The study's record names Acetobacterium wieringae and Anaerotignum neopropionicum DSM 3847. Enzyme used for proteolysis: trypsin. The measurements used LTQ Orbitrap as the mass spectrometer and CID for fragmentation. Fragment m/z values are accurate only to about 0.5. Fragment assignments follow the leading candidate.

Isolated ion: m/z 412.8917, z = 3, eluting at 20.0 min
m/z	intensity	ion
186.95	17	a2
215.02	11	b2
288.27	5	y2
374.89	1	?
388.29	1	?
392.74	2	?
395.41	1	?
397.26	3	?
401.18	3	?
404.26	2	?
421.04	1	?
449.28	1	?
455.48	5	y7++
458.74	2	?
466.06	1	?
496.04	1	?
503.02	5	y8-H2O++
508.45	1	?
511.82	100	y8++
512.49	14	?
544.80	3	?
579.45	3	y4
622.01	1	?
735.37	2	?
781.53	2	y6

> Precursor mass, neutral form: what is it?
That works out to 1235.653 Da: (m/z − 1.00728) × 3.

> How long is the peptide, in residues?
Number of residues: 10.

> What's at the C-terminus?
That is arginine (R).

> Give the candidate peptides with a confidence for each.
DVLKSDYQIR
Estimated probability: 99%
Not ruled out: none in contention